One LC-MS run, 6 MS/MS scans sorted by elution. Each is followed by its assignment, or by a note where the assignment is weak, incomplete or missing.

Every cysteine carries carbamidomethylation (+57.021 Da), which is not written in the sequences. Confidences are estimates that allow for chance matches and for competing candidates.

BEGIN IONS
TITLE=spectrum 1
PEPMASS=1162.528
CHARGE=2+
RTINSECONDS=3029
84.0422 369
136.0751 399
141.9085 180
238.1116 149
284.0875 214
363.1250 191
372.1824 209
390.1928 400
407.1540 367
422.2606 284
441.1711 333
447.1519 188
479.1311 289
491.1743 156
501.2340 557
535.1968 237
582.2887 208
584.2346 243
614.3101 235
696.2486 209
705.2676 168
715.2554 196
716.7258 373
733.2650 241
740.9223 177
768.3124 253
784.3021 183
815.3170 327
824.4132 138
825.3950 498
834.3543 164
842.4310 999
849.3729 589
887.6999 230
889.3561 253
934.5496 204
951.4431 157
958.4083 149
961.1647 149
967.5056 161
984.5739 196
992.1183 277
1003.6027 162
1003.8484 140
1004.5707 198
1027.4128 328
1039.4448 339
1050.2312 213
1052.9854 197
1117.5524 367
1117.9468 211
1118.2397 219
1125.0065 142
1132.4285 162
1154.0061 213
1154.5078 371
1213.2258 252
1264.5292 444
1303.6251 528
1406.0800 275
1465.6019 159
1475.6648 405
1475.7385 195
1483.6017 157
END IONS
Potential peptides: {"YGQDATNVGDEGGFAPNIQENK": "90%"}
Modifications: none
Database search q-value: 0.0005
Protein: phosphopyruvate hydratase (L484_003561, W9RDF9)
Residues: 205-226
Peak labels: 136.0751 (imm. Y); 372.1824 (y(3)-H2O); 390.1928 (y(3)); 447.1519 (b(4)-NH3); 501.2340 (y(4)-NH3); 582.2887 (int. PNIQE); 614.3101 (y(5)-NH3); 733.2650 (b(7)-NH3); 824.4132 (y(7)-H2O); 825.3950 (y(7)-NH3); 842.4310 (y(7)); 849.3729 (b(8)); 889.3561 (b(9)-NH3); 1117.5524 (y(10)); 1132.4285 (b(11)-H2O); 1154.0061 (parent-NH3(2+)); 1154.5078 (parent-NH3(2+) isotope); 1264.5292 (b(13)); 1303.6251 (y(12)); 1465.6019 (b(15)-NH3); 1475.6648 (y(14))

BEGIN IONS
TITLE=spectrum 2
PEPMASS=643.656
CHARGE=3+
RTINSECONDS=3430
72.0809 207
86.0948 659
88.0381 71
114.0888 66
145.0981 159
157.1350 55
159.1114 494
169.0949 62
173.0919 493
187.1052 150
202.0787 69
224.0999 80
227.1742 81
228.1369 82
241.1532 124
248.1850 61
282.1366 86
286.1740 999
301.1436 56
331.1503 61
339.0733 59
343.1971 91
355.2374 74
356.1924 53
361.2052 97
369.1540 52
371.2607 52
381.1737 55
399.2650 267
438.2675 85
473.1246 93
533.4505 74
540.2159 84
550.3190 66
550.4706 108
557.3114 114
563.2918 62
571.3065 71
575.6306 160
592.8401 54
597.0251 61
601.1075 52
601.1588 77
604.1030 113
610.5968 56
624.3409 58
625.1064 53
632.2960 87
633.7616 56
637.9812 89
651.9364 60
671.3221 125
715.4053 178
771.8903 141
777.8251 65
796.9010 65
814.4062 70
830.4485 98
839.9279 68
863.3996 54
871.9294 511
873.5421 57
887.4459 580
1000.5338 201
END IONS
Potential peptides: {"SVGGSSLNDGQIELM(ox)LHR": "60%"}
Peak labels: 72.0809 (imm. V); 86.0948 (imm. L/I); 88.0381 (imm. D); 159.1114 (a(2)); 169.0949 (b(2)-H2O); 187.1052 (b(2)); 343.1971 (y(5)(2+)); 637.9812 (parent-NH3(3+)); 671.3221 (y(11)(2+)); 839.9279 (y(16)-CH4SO(2+)); 863.3996 (y(16)-NH3(2+)); 871.9294 (y(16)(2+))

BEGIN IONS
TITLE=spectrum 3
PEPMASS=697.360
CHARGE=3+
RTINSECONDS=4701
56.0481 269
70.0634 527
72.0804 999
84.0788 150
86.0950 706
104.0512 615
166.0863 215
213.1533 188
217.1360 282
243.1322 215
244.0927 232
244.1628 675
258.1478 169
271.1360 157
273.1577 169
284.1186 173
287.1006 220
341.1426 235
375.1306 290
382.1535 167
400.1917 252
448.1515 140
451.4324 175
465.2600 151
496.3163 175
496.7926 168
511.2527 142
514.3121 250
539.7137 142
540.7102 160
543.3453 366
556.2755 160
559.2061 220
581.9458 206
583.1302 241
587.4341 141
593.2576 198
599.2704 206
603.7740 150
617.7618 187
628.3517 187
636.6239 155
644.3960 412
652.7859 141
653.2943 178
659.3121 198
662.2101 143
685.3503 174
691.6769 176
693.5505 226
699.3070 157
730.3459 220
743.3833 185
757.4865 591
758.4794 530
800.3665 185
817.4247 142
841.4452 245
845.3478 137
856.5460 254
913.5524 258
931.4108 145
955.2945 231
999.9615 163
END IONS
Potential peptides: {"MEEVRASMENGVLTVTVPK": "90%"}
Modifications: none
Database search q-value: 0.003
Protein: SHSP domain-containing protein (L484_000756, W9R7P7)
Residues: 123-141
Peak labels: 70.0634 (imm. P); 72.0804 (imm. V); 86.0950 (imm. L/I); 104.0512 (imm. M); 244.1628 (y(2)); 375.1306 (int. MEN); 514.3121 (y(10)(2+)); 543.3453 (y(5)); 617.7618 (b(11)(2+)); 644.3960 (y(6)); 691.6769 (parent-NH3(3+)); 699.3070 (b(6)-NH3); 757.4865 (y(7)); 856.5460 (y(8))

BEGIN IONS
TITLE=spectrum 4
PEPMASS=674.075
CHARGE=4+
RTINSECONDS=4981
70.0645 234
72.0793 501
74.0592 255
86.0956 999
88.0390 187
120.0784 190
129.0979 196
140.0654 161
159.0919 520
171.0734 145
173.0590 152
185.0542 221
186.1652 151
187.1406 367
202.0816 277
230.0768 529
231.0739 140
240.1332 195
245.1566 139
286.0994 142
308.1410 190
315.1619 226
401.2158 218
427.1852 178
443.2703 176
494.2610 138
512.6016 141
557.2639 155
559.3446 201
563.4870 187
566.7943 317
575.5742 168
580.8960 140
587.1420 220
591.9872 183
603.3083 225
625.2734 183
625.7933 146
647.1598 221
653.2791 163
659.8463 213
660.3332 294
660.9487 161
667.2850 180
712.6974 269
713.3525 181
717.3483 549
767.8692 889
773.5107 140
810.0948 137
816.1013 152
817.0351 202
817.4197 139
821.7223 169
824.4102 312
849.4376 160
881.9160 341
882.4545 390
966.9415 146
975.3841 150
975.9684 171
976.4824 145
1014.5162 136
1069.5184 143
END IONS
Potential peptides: {"DNLTLWTSDITDDAGDEIKEASKR": "90%"}
Modifications: none
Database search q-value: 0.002
Protein: 14-3-3 protein 4 (L484_008661, W9RXJ7)
Residues: 331-354
Peak labels: 74.0592 (imm. T); 86.0956 (imm. L/I); 88.0390 (a(1)); 159.0919 (imm. W); 202.0816 (a(2)); 230.0768 (b(2)); 315.1619 (a(3)); 401.2158 (int. TLW); 427.1852 (b(4)-NH3); 443.2703 (y(4)-H2O); 566.7943 (y(10)(2+)); 659.8463 (y(12)(2+)); 717.3483 (y(13)(2+)); 767.8692 (y(14)(2+)); 824.4102 (y(15)(2+)); 881.9160 (y(16)(2+)); 975.9684 (y(18)(2+))

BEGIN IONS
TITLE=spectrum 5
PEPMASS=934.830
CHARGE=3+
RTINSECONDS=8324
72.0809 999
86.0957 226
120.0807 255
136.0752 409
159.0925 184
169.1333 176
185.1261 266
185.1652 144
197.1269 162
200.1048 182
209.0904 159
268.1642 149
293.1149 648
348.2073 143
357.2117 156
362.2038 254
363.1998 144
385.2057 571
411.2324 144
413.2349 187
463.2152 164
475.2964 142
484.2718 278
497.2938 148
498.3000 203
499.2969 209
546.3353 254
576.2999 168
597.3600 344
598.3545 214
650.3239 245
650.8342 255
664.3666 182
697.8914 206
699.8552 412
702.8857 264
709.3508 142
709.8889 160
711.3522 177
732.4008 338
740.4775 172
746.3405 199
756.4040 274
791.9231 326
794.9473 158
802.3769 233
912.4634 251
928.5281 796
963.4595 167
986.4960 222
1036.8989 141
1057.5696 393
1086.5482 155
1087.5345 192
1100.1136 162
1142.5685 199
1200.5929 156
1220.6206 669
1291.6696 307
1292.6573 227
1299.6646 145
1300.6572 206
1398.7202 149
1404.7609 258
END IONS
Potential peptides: {"AIAELVSDWTNVVLAYEPVWAIGTGK": "99%"}
Modifications: none
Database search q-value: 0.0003
Protein: Triosephosphate isomerase, cytosolic (L484_010743, W9S728)
Residues: 150-175
Peak labels: 72.0809 (imm. V); 86.0957 (imm. L/I); 136.0752 (imm. Y); 159.0925 (imm. W); 169.1333 (int. PV-CO); 185.1261 (b(2)); 197.1269 (int. PV); 293.1149 (int. YE); 357.2117 (a(4)); 362.2038 (y(4)); 385.2057 (b(4)); 475.2964 (y(5)); 498.3000 (b(5)); 546.3353 (y(6)); 597.3600 (b(6)); 702.8857 (y(13)(2+)); 732.4008 (y(7)); 928.5281 (y(9)); 1057.5696 (y(10)); 1086.5482 (b(10)); 1200.5929 (b(11)); 1220.6206 (y(11)); 1291.6696 (y(12)); 1299.6646 (b(12)); 1300.6572 (y(24)-H2O(2+)); 1398.7202 (b(13)); 1404.7609 (y(13))

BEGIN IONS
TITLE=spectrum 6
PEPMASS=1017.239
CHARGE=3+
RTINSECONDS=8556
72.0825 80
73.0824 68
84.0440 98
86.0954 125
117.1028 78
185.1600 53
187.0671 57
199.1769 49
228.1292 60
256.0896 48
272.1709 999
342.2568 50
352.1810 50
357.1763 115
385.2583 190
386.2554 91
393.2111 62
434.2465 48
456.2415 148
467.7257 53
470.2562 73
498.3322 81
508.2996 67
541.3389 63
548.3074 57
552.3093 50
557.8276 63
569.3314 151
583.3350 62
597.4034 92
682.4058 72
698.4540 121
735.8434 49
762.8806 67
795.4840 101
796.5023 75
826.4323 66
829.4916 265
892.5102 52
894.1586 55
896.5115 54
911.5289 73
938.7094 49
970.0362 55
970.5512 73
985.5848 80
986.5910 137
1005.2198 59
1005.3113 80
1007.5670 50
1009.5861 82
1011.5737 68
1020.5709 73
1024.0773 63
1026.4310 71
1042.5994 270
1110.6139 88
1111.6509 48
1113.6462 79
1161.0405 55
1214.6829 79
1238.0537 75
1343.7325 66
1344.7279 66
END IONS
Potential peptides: {"VQDLLLLDVTPLSQGLETAGGVMTVLIPR at M+1": "90%"}
Modifications: none
Peak labels: 72.0825 (imm. V); 84.0440 (imm. E-H2O); 86.0954 (imm. L/I); 272.1709 (y(2)); 357.1763 (int. QDL); 385.2583 (y(3)); 456.2415 (b(4)); 470.2562 (int. QDLL); 498.3322 (y(4)); 552.3093 (b(5)-NH3); 569.3314 (b(5)); 597.4034 (y(5)); 682.4058 (b(6)); 698.4540 (y(6)); 795.4840 (b(7)); 829.4916 (y(7)); 892.5102 (b(8)-H2O); 911.5289 (y(8)-NH3); 970.0362 (y(19)(2+)); 985.5848 (y(9)); 986.5910 (y(9) isotope); 1009.5861 (b(9)); 1011.5737 (y(20)-H2O(2+)); 1020.5709 (y(20)(2+)); 1042.5994 (y(10)); 1113.6462 (y(11)); 1214.6829 (y(12)); 1343.7325 (y(13)); 1344.7279 (y(13) isotope)

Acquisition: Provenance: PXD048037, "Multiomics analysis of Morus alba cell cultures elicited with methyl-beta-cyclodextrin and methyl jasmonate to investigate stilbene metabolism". Species: Morus alba. Recorded for this sample: material: suspension culture cells; extract: total protein, phenol extraction, tryptic digest. Protease: trypsin. Instrument: 6550 iFunnel Q-TOF LC/MS, CID.